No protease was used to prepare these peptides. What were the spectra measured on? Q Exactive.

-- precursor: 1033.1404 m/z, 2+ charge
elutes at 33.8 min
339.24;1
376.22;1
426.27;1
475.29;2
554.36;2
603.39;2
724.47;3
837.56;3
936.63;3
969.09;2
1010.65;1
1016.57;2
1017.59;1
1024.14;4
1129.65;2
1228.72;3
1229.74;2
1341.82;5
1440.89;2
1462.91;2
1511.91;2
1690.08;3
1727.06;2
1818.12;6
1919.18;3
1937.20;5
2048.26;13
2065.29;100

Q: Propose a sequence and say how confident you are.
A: KPISKAVIVLNEGIKVQTK (99%)

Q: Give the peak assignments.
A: b3 at 339.24, y3 at 376.22, b4 at 426.27, y4 at 475.29, b5 at 554.36, y5 at 603.39, b7 at 724.47, b8 at 837.56, b9 at 936.63, y18^2+ at 969.09, y9 at 1016.57, p-18^2+ at 1024.14, y10 at 1129.65, y11 at 1228.72, y12 at 1341.82, y13 at 1440.89, b14 at 1462.91, y14 at 1511.91, b16 at 1690.08, y16 at 1727.06, b17 at 1818.12, b18 at 1919.18, y18 at 1937.20, p at 2065.29